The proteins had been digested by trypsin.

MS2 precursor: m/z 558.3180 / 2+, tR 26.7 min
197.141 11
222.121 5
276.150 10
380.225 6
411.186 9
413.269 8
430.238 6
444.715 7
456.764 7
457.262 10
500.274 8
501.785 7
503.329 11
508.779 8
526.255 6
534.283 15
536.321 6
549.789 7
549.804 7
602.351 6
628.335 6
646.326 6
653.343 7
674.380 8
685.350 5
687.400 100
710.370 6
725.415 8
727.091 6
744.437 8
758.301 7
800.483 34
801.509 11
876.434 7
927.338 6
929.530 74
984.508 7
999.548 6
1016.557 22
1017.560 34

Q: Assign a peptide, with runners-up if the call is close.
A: VSELNAILEK (prob. 0.99)

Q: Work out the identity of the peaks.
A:
276.150,y2
500.274,y9-NH3++
508.779,y9++
526.255,b5-NH3
549.804,precursor-NH3++
687.400,y6
710.370,b7-NH3
800.483,y7
929.530,y8
999.548,y9-NH3
1016.557,y9

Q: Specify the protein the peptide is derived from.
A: LOW QUALITY PROTEIN: myosin heavy chain, cardiac muscle isoform (LOC104250097, A0A1U7YLK7, Nicotiana sylvestris), residues 542 to 551 (shared; other genes: 2).